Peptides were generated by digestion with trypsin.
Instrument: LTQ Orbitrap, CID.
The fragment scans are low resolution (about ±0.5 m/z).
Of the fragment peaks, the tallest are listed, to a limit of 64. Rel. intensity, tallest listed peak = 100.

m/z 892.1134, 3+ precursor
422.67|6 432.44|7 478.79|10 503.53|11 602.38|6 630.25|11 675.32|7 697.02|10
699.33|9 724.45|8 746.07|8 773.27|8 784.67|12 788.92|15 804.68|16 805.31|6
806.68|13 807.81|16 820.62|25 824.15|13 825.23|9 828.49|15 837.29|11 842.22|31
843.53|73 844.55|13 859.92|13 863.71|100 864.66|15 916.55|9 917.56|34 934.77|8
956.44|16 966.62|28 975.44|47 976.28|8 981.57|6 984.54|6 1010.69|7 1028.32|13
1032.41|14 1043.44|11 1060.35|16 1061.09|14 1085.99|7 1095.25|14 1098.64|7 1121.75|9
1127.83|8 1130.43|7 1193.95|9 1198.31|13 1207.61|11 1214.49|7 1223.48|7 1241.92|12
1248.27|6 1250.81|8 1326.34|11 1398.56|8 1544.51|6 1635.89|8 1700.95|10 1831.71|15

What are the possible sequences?
TAADAAEIVGEGLQAFC(+71.04)IPGSVAEQR, near certain

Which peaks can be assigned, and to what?
y9++ 478.79
y5 602.38
b7 630.25
b15++ 699.33
y7 746.07
b16++ 773.27
y15++ or b9-H2O 824.15
b9 842.22
y8 843.53
y8 isotope 844.55
b17++ 859.92
b18++ 916.55
y9 956.44
y18++ 966.62
b20-H2O++ 984.54
b11 1028.32
b23++ 1121.75
y10 1130.43
b13 1198.31
b25++ 1250.81
b14 1326.34
b16 1544.51
b18 1831.71